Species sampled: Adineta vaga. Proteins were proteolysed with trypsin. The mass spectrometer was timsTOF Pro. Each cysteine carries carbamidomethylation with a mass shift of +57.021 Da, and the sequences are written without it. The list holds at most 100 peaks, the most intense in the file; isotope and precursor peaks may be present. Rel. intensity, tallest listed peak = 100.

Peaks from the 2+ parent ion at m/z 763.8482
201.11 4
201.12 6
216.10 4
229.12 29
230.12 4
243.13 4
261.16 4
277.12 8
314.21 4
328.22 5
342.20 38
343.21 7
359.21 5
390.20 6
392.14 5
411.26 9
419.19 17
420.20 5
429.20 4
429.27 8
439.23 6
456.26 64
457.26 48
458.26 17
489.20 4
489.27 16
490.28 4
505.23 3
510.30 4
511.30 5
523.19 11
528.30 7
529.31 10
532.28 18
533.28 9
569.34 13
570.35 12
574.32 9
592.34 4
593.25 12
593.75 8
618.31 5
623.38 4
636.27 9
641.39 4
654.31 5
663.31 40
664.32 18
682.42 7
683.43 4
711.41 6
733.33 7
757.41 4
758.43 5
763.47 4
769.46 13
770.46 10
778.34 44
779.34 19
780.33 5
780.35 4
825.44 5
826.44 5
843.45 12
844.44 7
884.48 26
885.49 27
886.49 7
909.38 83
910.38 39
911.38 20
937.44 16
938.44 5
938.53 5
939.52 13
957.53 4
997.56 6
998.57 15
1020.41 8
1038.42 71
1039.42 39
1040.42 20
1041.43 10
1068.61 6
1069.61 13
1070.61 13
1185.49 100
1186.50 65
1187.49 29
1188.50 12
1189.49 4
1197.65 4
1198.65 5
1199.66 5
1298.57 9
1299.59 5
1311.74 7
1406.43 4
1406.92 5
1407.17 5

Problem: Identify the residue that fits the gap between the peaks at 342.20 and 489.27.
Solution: Observed 147.07, residue mass 147.07, matched to phenylalanine (F).

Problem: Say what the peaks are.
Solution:
419.19	y3 +EDR
532.28	y4 +L
663.31	y5 +M
778.34	y6 +D
909.38	y7 +M
1038.42	y8 +E
1185.49	y9 +F
593.25	y9++
1298.57	y10 +I
229.12	b2 +DL
342.20	b3 +I
489.27	b4 +F
618.31	b5 +E
1020.41	y8-H2O
201.12	a2
314.21	a3
243.13	internal-LE
261.16	internal-IF
277.12	internal-FE
390.20	internal-IFE
489.20	internal-DMLE
523.19	internal-FEMD
230.12	b2 13C
343.21	b3 13C
420.20	y3 13C
490.28	b4 13C
533.28	y4 13C
593.75	y9++ 13C
664.32	y5 13C
779.34	y6 13C
780.35	y6 13C2
910.38	y7 13C
911.38	y7 13C2
1039.42	y8 13C
1040.42	y8 13C2
1041.43	y8 13C3
1186.50	y9 13C
1187.49	y9 13C2
1188.50	y9 13C3
1299.59	y10 13C

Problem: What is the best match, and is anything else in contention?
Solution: DLIFEMDMLEDR
ID confidence: secure

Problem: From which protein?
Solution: R3H domain-containing protein (XAT740_LOCUS35751, A0A815N1R5, Adineta ricciae), residues 436 to 447 (shared; other genes: 1).

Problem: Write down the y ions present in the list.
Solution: y3, y4, y5, y6, y7, y8, y9 and y10.

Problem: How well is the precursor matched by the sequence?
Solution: Since the calculated m/z is 763.8469, the error works out to +1.7 ppm.